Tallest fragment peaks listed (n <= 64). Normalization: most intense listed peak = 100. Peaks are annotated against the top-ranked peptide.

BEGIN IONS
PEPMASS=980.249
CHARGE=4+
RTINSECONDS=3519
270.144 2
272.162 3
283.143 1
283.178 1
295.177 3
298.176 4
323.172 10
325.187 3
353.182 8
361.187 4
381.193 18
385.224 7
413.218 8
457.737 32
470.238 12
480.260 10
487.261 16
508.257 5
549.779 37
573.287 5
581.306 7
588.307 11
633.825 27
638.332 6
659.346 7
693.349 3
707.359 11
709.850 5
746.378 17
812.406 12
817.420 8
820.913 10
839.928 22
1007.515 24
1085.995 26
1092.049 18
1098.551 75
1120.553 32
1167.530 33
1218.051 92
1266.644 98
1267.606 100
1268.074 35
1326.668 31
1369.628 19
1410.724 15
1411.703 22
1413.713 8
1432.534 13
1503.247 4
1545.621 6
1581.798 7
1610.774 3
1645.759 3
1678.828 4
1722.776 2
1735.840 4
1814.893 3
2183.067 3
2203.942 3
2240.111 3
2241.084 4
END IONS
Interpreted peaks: 487.261 is y4, 588.307 is y5, 659.346 is y6, 746.378 is y7, 817.420 is y8, 457.737 is y9++, 1098.551 is y11, 549.779 is y11++, 1266.644 is y13, 633.825 is y13++, 1413.713 is y14, 707.359 is y14++, 1581.798 is y16, 839.928 is y17++, 573.287 is b5, 1007.515 is b9, 693.349 is b13++, 820.913 is b16++, 1092.049 is b22++, 2240.111 is b23, 1120.553 is b23++, 1326.668 is b27++, 1410.724 is b29++, 470.238 is y4-NH3, 812.406 is b16-NH3++, 270.144 is internal ATP, 298.176 is internal PSL, 323.172 is internal GPPA, 353.182 is internal PGTP, 413.218 is internal PPAF, 581.306 is internal PPAFPA
Putative IDs:
* VESKEPSLHPPPSPGTPSATSVGPPAFPAPSPASATPSQR, 90%
Modifications: none | Elemental formula: C173H269N47O57 | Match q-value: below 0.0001 | Source protein: Taperin (Tprn, A2AI08) | Location: 285-324 | Protein's organism: Mus musculus | Observed mass: 3916.967 Da

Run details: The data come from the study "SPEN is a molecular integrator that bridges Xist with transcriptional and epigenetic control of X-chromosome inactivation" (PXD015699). Material from Mus musculus was analysed. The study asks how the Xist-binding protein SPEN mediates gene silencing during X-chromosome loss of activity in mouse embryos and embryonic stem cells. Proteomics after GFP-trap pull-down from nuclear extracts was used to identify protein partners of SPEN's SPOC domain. The sample: material: nuclear extract; extract: GFP-trap immunoprecipitate. Peptides were produced with trypsin as the protease. Fragmentation was carried out by HCD, with Q Exactive HF-X as the instrument.